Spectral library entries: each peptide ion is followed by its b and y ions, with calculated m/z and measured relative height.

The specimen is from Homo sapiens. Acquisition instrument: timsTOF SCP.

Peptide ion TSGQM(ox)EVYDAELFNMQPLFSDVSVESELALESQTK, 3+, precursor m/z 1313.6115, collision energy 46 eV
463.25 39 (y(4)), 592.29 36 (y(5)), 749.31 100 (b(7)), 889.50 52 (y(8)), 1027.40 37 (b(9)), 1040.03 84 (y(19)++), 1098.44 47 (b(10)), 1105.57 81 (y(10))

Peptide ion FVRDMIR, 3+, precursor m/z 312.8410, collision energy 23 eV
288.20 33 (y(2)), 345.69 44 (y(5)++), 395.22 100 (y(6)++), 419.24 32 (y(3)), 518.27 17 (b(4)), 534.27 19 (y(4))

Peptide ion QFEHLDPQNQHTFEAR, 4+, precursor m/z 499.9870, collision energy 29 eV
246.16 31 (y(2)), 375.20 73 (y(3)), 380.69 43 (y(6)++), 405.18 53 (b(3)), 444.72 48 (y(7)++), 501.74 58 (y(8)++), 522.27 41 (y(4)), 542.24 50 (b(4)), 614.30 100 (y(10)++), 623.31 26 (y(5))
655.32 28 (b(5)), 671.81 69 (y(11)++), 728.35 72 (y(12)++), 738.34 38 (b(12)++), 760.37 72 (y(6)), 770.35 21 (b(6)), 861.40 44 (y(14)++), 867.40 34 (b(7)), 888.43 27 (y(7)), 1002.48 66 (y(8))

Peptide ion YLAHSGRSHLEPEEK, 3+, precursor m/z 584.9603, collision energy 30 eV
276.16 33 (y(2)), 277.15 32 (b(2)), 348.19 35 (b(3)), 393.21 54 (b(7)++), 441.22 37 (y(7)++), 484.74 30 (y(8)++), 485.25 42 (b(4)), 502.25 100 (y(4)), 561.79 61 (b(10)++), 572.28 40 (b(5))
591.30 51 (y(10)++), 626.32 50 (b(11)++), 631.29 52 (y(5)), 634.82 35 (y(11)++), 703.34 86 (y(12)++), 738.86 59 (y(13)++), 739.36 77 (b(13)++), 744.38 66 (y(6)), 795.41 32 (y(14)++), 803.88 49 (b(14)++)
1009.50 36 (b(9))

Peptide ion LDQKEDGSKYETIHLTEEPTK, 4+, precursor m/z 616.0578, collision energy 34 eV
345.21 71 (y(3)), 357.18 39 (b(3)), 477.75 100 (y(8)++), 584.81 65 (y(10)++), 603.30 55 (y(5)), 649.34 56 (y(11)++), 697.83 48 (b(12)++), 704.35 32 (y(6)), 729.34 19 (b(6)), 730.87 88 (y(12)++)
817.43 56 (y(7)), 879.44 12 (b(15)++), 929.96 70 (b(16)++), 954.49 34 (y(8)), 1001.49 14 (b(9))